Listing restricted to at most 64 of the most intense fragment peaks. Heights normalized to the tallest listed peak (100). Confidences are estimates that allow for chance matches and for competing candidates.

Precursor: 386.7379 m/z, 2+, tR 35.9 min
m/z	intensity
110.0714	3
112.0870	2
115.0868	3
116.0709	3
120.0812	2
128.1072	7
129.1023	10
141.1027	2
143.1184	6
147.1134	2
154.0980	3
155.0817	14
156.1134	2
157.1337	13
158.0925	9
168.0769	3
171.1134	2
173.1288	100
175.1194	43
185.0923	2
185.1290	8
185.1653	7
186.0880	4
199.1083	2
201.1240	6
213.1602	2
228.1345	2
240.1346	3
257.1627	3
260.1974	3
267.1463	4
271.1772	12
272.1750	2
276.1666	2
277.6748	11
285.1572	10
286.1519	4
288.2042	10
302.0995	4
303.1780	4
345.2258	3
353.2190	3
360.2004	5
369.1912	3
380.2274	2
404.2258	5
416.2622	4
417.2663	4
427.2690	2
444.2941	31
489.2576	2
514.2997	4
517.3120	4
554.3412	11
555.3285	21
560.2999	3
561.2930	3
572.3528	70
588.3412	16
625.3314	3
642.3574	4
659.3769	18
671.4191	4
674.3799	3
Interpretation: IAALTQR (confidence 95%)
Modified residues: none
Chemical formula: C33H61N11O10
Mass error: +1.2 ppm
Cleavages seen: 5 of 6
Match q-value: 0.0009
Protein match: (2E,6E)-farnesyl diphosphate synthase (idsA2, O53507)
Taxon: Mycobacterium tuberculosis
Stretches of unproven order: I1-A2
Peak labels: 175.1194 y1, 303.1780 y2, 404.2258 y3, 517.3120 y4, 588.3412 y5, 185.1290 b2, 158.0925 y1-NH3, 286.1519 y2-NH3, 642.3574 y6-NH3, 157.1337 a2, 112.0870 R-NH3 immonium

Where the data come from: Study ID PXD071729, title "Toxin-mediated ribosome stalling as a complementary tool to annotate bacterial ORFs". The sample analysed here came from Mycobacterium tuberculosis H37Rv. Enzymatic digestion was performed using trypsin. The instrument used was Orbitrap Eclipse.